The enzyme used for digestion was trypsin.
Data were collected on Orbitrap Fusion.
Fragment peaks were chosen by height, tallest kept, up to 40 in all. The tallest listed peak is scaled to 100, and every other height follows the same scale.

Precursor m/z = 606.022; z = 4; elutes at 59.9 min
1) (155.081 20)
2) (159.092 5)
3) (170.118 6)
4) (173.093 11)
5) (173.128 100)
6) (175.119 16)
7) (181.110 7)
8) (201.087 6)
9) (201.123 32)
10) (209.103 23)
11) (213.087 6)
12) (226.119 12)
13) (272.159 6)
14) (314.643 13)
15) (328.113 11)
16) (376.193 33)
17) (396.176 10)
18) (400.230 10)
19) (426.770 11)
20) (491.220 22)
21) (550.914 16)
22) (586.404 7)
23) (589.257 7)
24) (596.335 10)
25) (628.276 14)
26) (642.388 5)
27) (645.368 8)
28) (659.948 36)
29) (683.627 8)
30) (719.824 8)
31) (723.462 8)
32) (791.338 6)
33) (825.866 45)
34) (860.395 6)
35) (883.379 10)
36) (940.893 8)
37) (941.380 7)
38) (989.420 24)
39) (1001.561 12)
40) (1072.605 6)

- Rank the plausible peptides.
  1. SIATAPDDPDRAGFSEYHDGGSR [very high]

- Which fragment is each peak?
  AT-H2O internal (155.081); AT internal (173.093); a2 (173.128); y1 (175.119); b2 (201.123); PD internal (213.087); b3 (272.159); y6(2+) (314.643); PDD internal (328.113); y4 (376.193); y7(2+) (396.176); y5 (491.220); y15(3+) (550.914); y16(3+) (589.257); y6 (628.276); y18(3+) (659.948); y19(3+) (683.627); y13(2+) (719.824); y7 (791.338); y15(2+) (825.866); y16(2+) (883.379); y17(2+) (940.893); y18(2+) (989.420)

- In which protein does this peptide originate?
  Choline sulfatase, putative (SPO0800, Q5LVA2, Ruegeria pomeroyi), residues 355 to 377.

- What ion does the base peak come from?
  You are looking at a2 at m/z 173.128, which corresponds to the first 2 residues (SI), charge 1+, minus CO.

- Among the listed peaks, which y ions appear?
  y1, y4, y5, y6, y7, y13, y15, y16, y17, y18 and y19.

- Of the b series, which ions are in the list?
  b2 and b3.